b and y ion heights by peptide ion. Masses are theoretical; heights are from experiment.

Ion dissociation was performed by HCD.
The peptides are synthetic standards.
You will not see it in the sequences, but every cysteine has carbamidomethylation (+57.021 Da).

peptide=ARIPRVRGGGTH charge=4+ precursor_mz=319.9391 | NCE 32
156.077/1.00 "y_1"; 228.146/0.54 "b_2"; 257.124/0.08 "y_2"
297.695/0.19 "b_5++"; 340.877/0.12 "b_10+++"; 341.230/0.26 "b_3"
342.183/0.12 "y_7++"; 374.560/0.15 "b_11+++"

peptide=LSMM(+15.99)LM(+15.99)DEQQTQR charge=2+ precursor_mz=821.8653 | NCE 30
175.119/0.31 "y_1"; 201.123/0.16 "b_2"; 303.178/0.29 "y_2"
332.164/0.18 "b_3"; 404.225/0.55 "y_3"; 479.199/0.45 "b_4"
526.227/0.05 "y_8++"; 532.284/0.41 "y_4"; 582.769/0.10 "y_9++"
592.283/0.16 "b_5"; 656.287/0.19 "y_10++"; 660.342/0.51 "y_5"
721.807/0.20 "y_11++"; 739.319/0.05 "b_6"; 765.323/0.07 "y_12++"
789.385/0.47 "y_6"; 854.346/0.04 "b_7"; 904.412/1.00 "y_7"
1051.447/0.78 "y_8"; 1111.447/0.03 "b_9"; 1164.531/0.70 "y_9"
1311.567/0.13 "y_10"; 1442.607/0.03 "y_11"

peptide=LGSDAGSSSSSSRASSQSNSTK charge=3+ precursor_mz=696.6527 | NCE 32
147.113/0.03 "y_1"; 248.160/0.04 "y_2"; 335.193/0.05 "y_3"
373.172/0.05 "b_4"; 536.267/0.03 "y_5"; 663.816/0.05 "y_13++"
707.332/0.09 "y_14++"; 750.848/0.27 "y_15++"; 751.358/0.17 "y_7"
794.364/0.26 "y_16++"; 822.875/1.00 "y_17++"; 858.393/0.66 "y_18++"

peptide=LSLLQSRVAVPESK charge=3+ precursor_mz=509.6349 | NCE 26
147.113/0.07 "y_1"; 201.123/0.33 "b_2"; 234.145/0.10 "y_2"
314.207/0.06 "b_3"; 399.745/0.02 "b_7++"; 427.292/0.02 "b_4"
443.261/0.05 "y_8++"; 460.240/0.20 "y_4"; 486.777/0.08 "y_9++"
550.807/0.30 "y_10++"; 559.309/0.03 "y_5"; 607.349/0.52 "y_11++"
630.346/0.05 "y_6"; 663.891/0.88 "y_12++"; 707.407/1.00 "y_13++"

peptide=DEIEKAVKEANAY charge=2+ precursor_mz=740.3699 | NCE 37
182.081/0.19 "y_1"; 245.077/1.00 "b_2"; 253.118/0.11 "y_2"
358.161/0.20 "b_3"; 367.161/0.01 "y_3"; 457.253/0.01 "b_8++"
487.203/0.09 "b_4"; 521.774/0.03 "b_9++"; 557.293/0.07 "b_10++"
561.793/0.01 "y_10++"; 567.241/0.01 "y_5"; 614.314/0.02 "b_11++"
615.298/0.04 "b_5"; 618.335/0.01 "y_11++"; 649.833/0.01 "b_12++"
686.336/0.18 "b_6"; 695.336/0.09 "y_6"; 785.404/0.11 "b_7"
794.404/0.04 "y_7"; 865.441/0.05 "y_8"; 913.499/0.02 "b_8"
993.536/0.05 "y_9"; 1042.542/0.02 "b_9"; 1113.579/0.02 "b_10"
1122.579/0.03 "y_10"; 1227.622/0.01 "b_11"

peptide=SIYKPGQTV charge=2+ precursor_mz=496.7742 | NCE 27
118.086/0.04 "y_1"; 201.123/0.32 "b_2"; 219.134/0.10 "y_2"
364.187/0.02 "b_3"; 387.711/0.02 "b_7++"; 396.716/0.02 "y_7++"
438.235/0.01 "b_8++"; 453.258/0.01 "y_8++"; 492.282/0.01 "b_4"
501.267/0.35 "y_5"; 629.362/0.10 "y_6"; 774.414/0.18 "b_7"
792.425/1.00 "y_7"; 875.462/0.05 "b_8"; 905.509/0.01 "y_8"

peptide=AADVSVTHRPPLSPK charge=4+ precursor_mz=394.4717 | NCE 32
143.081/0.27 "b_2"; 147.113/0.21 "y_1"; 244.166/0.62 "y_2"
258.108/0.05 "b_3"; 311.187/0.02 "y_8+++"; 331.198/0.18 "y_3"
344.870/0.02 "y_9+++"; 397.748/0.03 "y_7++"; 406.903/0.03 "y_11+++"
439.926/0.02 "y_12+++"; 466.277/0.24 "y_8++"; 478.268/0.02 "y_13+++"
516.801/0.57 "y_9++"; 541.334/0.04 "y_5"; 566.335/0.17 "y_10++"
609.851/1.00 "y_11++"; 638.387/0.35 "y_6"; 659.385/0.16 "y_12++"
716.899/0.10 "y_13++"; 794.488/0.14 "y_7"; 931.547/0.14 "y_8"
1032.595/0.16 "y_9"

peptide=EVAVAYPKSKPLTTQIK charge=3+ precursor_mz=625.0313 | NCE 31
147.113/0.40 "y_1"; 229.118/0.36 "b_2"; 260.197/0.10 "y_2"
300.155/0.23 "b_3"; 399.224/0.06 "b_4"; 400.747/0.18 "y_7++"
590.351/0.10 "y_5"; 620.885/0.82 "y_11++"; 702.417/0.41 "y_12++"
703.435/0.11 "y_6"; 737.935/0.92 "y_13++"; 787.469/0.38 "y_14++"
800.488/0.33 "y_7"; 822.988/1.00 "y_15++"; 1240.762/0.14 "y_11"

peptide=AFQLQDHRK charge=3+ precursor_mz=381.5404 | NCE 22
147.113/0.01 "y_1"; 219.113/0.17 "b_2"; 220.640/0.04 "y_3++"
278.154/0.01 "y_4++"; 303.214/0.01 "y_2"; 342.183/0.04 "y_5++"
347.171/0.03 "b_3"; 398.725/0.34 "y_6++"; 440.273/0.13 "y_3"
460.255/0.01 "b_4"; 462.754/1.00 "y_7++"; 536.288/0.53 "y_8++"
555.300/0.05 "y_4"; 683.358/0.07 "y_5"; 796.442/0.03 "y_6"

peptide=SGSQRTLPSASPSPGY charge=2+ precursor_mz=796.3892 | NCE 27
145.061/0.01 "b_2"; 182.081/0.01 "y_1"; 232.093/0.01 "b_3"
239.103/0.02 "y_2"; 336.155/1.00 "y_3"; 360.151/0.01 "b_4"
414.222/0.01 "b_8++"; 423.187/0.05 "y_4"; 457.738/0.01 "b_9++"
493.257/0.01 "b_10++"; 516.253/0.02 "b_5"; 520.240/0.19 "y_5"
536.773/0.02 "b_11++"; 585.299/0.01 "b_12++"; 607.272/0.09 "y_6"
617.300/0.02 "b_6"; 628.815/0.02 "b_13++"; 677.341/0.01 "b_14++"
678.309/0.01 "y_7"; 705.852/0.02 "b_15++"; 724.362/0.01 "y_14++"
730.384/0.20 "b_7"; 765.341/0.01 "y_8"; 827.437/0.01 "b_8"
862.394/0.12 "y_9"; 914.469/0.02 "b_9"; 975.478/0.01 "y_10"
985.506/0.11 "b_10"; 1072.538/0.26 "b_11"; 1076.526/0.01 "y_11"
1169.591/0.01 "b_12"; 1232.627/0.01 "y_12"; 1256.623/0.30 "b_13"
1410.697/0.01 "b_15"

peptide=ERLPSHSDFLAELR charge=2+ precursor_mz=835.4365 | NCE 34
175.119/0.84 "y_1"; 286.151/0.44 "b_2"; 288.203/1.00 "y_2"
399.235/0.12 "b_3"; 404.209/0.03 "b_7++"; 417.246/0.09 "y_3"
461.723/0.39 "b_8++"; 488.283/0.09 "y_4"; 535.257/0.35 "b_9++"
544.280/0.15 "y_9++"; 583.320/0.05 "b_5"; 587.796/0.04 "y_10++"
591.799/0.15 "b_10++"; 601.367/0.05 "y_5"; 627.317/0.15 "b_11++"
636.323/0.19 "y_11++"; 691.839/0.08 "b_12++"; 692.865/0.03 "y_12++"
720.379/0.04 "b_6"; 748.435/0.66 "y_6"; 770.915/0.27 "y_13++"
863.462/0.11 "y_7"; 922.438/0.53 "b_8"; 950.494/0.30 "y_8"
1069.506/0.05 "b_9"; 1087.553/0.14 "y_9"; 1174.585/0.12 "y_10"
1253.627/0.13 "b_11"; 1271.638/0.40 "y_11"; 1382.670/0.25 "b_12"
1384.722/0.18 "y_12"

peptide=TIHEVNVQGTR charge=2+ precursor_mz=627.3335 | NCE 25
175.119/0.01 "y_1"; 215.139/0.03 "b_2"; 333.188/0.03 "y_3"
352.198/0.12 "b_3"; 461.243/0.03 "b_8++"; 461.247/0.03 "y_4"
481.241/0.08 "b_4"; 520.268/1.00 "y_9++"; 560.315/0.02 "y_5"
576.810/0.03 "y_10++"; 580.309/0.03 "b_5"; 674.358/0.09 "y_6"
694.352/0.01 "b_6"; 773.426/0.13 "y_7"; 793.420/0.02 "b_7"
902.469/0.19 "y_8"; 921.479/0.02 "b_8"; 1039.528/0.09 "y_9"
1079.548/0.01 "b_10"

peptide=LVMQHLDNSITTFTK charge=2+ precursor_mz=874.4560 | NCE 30
147.113/0.46 "y_1"; 213.160/0.90 "b_2"; 248.160/0.81 "y_2"
344.200/0.26 "b_3"; 395.229/0.64 "y_3"; 472.259/0.17 "b_4"
496.277/0.39 "y_4"; 519.755/0.13 "b_9++"; 597.324/0.53 "y_5"
609.318/0.51 "b_5"; 638.830/1.00 "y_11++"; 722.402/0.33 "b_6"
768.380/0.66 "y_13++"; 797.440/0.12 "y_7"; 817.914/0.20 "y_14++"
911.483/0.33 "y_8"; 1026.510/0.91 "y_9"; 1038.504/0.30 "b_9"
1139.594/0.94 "y_10"; 1276.653/0.81 "y_11"; 1535.752/0.12 "y_13"

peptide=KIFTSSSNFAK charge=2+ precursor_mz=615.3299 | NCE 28
147.113/0.11 "y_1"; 218.150/0.11 "y_2"; 242.186/0.20 "b_2"
365.218/0.05 "y_3"; 389.255/0.09 "b_3"; 421.206/0.01 "y_8++"
433.224/0.01 "b_8++"; 479.261/0.04 "y_4"; 490.302/0.03 "b_4"
494.740/0.01 "y_9++"; 506.759/0.02 "b_9++"; 542.277/0.02 "b_10++"
551.282/0.01 "y_10++"; 566.293/0.05 "y_5"; 577.334/0.02 "b_5"
653.325/0.09 "y_6"; 664.366/0.01 "b_6"; 740.357/0.21 "y_7"
751.398/0.01 "b_7"; 841.405/0.33 "y_8"; 865.441/0.07 "b_8"
988.473/1.00 "y_9"; 1012.510/0.05 "b_9"; 1083.547/0.06 "b_10"
1101.557/0.30 "y_10"